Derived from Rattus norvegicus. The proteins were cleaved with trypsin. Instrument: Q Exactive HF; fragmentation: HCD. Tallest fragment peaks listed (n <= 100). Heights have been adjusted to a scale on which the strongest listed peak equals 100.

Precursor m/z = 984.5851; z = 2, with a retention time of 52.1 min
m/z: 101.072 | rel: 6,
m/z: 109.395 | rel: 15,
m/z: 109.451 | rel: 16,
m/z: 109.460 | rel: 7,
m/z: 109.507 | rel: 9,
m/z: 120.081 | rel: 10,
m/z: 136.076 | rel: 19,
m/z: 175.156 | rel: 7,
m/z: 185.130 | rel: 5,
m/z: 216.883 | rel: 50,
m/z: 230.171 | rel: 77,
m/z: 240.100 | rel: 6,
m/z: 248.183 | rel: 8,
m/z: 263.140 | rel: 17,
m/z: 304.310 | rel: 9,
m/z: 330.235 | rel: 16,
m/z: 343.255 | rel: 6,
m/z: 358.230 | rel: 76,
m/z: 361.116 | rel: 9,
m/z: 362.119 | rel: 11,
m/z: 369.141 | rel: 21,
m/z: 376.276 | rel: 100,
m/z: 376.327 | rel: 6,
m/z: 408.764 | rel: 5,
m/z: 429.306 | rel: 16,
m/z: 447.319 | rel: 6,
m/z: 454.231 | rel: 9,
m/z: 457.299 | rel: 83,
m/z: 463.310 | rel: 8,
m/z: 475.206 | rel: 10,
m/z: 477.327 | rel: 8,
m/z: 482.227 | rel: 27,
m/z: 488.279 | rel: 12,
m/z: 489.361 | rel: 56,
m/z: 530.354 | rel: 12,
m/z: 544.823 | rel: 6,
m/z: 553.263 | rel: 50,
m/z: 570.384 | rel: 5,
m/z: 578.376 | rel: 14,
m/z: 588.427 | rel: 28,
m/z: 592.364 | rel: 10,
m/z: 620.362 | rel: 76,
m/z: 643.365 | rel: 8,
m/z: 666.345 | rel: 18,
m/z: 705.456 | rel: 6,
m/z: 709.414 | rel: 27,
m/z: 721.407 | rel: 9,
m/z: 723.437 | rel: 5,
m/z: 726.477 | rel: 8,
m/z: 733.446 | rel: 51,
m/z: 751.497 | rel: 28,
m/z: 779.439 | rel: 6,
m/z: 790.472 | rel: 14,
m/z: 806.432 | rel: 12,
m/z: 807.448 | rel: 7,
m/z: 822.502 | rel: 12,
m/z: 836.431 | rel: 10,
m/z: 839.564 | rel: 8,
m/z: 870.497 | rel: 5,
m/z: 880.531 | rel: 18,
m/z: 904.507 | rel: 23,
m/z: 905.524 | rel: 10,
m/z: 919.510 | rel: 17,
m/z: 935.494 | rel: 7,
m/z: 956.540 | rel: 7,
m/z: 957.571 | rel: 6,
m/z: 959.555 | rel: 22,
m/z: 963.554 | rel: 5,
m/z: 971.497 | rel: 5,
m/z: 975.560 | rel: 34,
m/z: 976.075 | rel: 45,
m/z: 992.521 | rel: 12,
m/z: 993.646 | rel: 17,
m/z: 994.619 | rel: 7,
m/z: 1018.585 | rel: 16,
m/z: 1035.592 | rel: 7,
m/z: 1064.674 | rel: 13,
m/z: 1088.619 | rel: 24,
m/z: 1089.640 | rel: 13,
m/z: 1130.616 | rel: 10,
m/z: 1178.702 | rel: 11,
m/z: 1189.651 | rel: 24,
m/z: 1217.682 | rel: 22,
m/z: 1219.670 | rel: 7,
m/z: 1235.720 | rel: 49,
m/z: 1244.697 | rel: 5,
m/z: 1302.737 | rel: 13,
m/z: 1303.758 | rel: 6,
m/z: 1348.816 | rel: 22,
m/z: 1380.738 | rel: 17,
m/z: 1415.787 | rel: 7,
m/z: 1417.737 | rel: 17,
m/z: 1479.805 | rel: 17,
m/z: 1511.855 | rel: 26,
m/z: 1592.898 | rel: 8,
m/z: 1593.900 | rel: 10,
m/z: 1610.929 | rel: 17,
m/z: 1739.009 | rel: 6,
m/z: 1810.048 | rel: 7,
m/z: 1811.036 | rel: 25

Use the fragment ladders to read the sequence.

Precursor m/z = 984.5851, charge = 2+, neutral mass = 1967.156 Da.

For the y series, read from the C-terminus and start from water plus a proton (19.018):
y1 376.276: +357.258 = K(+229.16)
y2 489.361: +113.085 = L/I
y3 588.427: +99.066 = V
y4 751.497: +163.070 = Y
y5 880.531: +129.034 = E
y ion 1178.702: +298.171 = an unassigned stretch
y ion 1235.720: +57.018 = G
y ion 1348.816: +113.096 = L/I
y ion 1610.929: +262.113 = perhaps D + F, or V + Y (order unknown)
Between the last y ion and the whole peptide (MH+): 357.23 = Q with the terminal +229.16

b series read N-terminus first; origin at a proton (1.007):
b1 358.230: +357.223 = Q with the terminal +229.16
b2 457.299: +99.069 = V
b3 620.362: +163.063 = Y
b4 733.446: +113.084 = L/I
b5 790.472: +57.026 = G
b6 904.507: +114.035 = N
b7 975.560: +71.053 = A
b9 1217.682: +242.122 = perhaps E + L/I (order unknown)
b10 1380.738: +163.056 = Y
b11 1479.805: +99.067 = V
b12 1592.898: +113.093 = L/I
MH+ minus water minus the last b ion: 357.25 = K(+229.16)

b 975.560 plus y 880.531 differs from the neutral mass plus two protons by 113.08 = L/I

The peptide comes out as [TMT6plex]-QVYIGNALEYVLK[TMT6plex], calculated mass 1967.150 Da. The masses do not tell L from I, so that choice is not read from the ladders.

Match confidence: 99%
Peak annotations: 376.276 is y1, 489.361 is y2, 588.427 is y3, 751.497 is y4, 880.531 is y5, 1064.674 is y7, 1178.702 is y8, 1235.720 is y9, 1348.816 is y10, 1511.855 is y11, 1610.929 is y12, 358.230 is b1, 457.299 is b2, 620.362 is b3, 733.446 is b4, 790.472 is b5, 904.507 is b6, 975.560 is b7, 1088.619 is b8, 1217.682 is b9, 1380.738 is b10, 1479.805 is b11, 1592.898 is b12, 1593.900 is y12-17, 330.235 is a1, 429.306 is a2, 592.364 is a3, 705.456 is a4, 976.075 is prec-17^2, 185.130 is internal AL, 263.140 is internal VY, 101.072 is immonium Q, 136.076 is immonium Y, 230.171 is tag ion